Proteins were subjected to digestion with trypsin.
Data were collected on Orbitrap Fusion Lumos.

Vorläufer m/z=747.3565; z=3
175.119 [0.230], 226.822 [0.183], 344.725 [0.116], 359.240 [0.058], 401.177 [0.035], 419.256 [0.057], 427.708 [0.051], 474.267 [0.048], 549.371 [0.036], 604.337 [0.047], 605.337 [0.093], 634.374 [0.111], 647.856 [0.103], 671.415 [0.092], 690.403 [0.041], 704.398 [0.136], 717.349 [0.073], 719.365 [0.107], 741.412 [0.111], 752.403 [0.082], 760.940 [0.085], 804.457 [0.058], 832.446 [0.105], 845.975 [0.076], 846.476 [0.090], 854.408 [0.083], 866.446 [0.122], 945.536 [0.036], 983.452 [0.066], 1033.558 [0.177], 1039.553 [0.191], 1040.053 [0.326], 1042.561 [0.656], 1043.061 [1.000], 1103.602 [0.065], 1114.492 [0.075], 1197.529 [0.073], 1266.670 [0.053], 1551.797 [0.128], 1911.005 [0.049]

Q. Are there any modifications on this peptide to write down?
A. Yes. What should be reported: a TMTpro tag on the N-terminus and oxidation on M6.

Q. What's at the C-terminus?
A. Arginine, i.e. R.

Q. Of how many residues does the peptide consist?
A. Peptide length = 15 residues.

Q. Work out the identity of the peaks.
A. 175.119 [y1], 866.446 [b4], 605.337 [b2], 854.408 [y7], 752.403 [b3], 1114.492 [y9], 717.349 [y6], 1197.529 [y10-CH4SO], 983.452 [y8], 359.240 [y3], 419.256 [b1], 427.708 [y7++], 474.267 [y4]

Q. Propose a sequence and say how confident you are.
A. [TMTpro]-NWFNLM[Oxidation]MEHQDDLAR
Assignment confidence: 95%

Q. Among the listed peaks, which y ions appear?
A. y1, y3, y4, y6, y7, y8 and y9.